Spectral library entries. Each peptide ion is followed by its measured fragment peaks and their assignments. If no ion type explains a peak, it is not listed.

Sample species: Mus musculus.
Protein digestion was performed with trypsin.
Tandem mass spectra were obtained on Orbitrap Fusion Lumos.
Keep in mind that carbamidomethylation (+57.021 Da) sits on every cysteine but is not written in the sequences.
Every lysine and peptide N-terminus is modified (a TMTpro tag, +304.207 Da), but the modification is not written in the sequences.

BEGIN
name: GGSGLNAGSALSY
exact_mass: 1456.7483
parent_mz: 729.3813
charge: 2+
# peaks
136.0752/349 "imm. Y"
182.0807/130 "y1"
198.0866/163 "int(AGS-18)"
216.0971/68 "int(AGS)"
269.1122/127 "y2"
305.2136/536 "tag ion"
362.2339/101 "b1"
419.2559/90 "b2"
506.2881/132 "b3"
545.2993/119 "b4-18"
563.3094/1000 "b4"
648.3991/93 "a5"
676.3933/725 "b5"
790.4351/521 "b6"
861.4732/86 "b7"
918.4952/96 "b8"
987.5093/96 "b9-18"
1005.5196/82 "b9"
END
Assignment confidence: 99%

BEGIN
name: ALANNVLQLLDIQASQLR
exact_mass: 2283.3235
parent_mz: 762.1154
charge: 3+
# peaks
175.1183/96 "y1"
201.1227/33 "int(LD-28)"
214.1542/29 "int(LQ-28)"
229.0924/40 "int(NN)"
229.1175/47 "int(LD)"
242.1491/104 "int(LQ)"
271.1744/28 "y2-17"
288.2024/41 "y2"
305.2137/70 "tag ion"
342.2012/30 "int(LLD)"
376.2505/129 "b1"
416.2603/28 "y3"
489.3344/294 "b2"
503.2926/64 "y4"
560.3713/261 "b3"
574.3292/115 "y5"
674.4138/382 "b4"
760.4615/63 "a5"
771.4302/79 "b5-17"
788.4565/1000 "b5"
815.4711/336 "y7"
859.5300/80 "a6"
887.5244/428 "b6"
930.4975/353 "y8"
1000.6088/167 "b7"
1043.5812/347 "y9"
1128.6646/49 "b8"
1156.6650/205 "y10"
1241.7498/37 "b9"
1267.7006/67 "y11-17"
1284.7233/147 "y11"
1397.8062/132 "y12"
END
Assignment confidence: 99%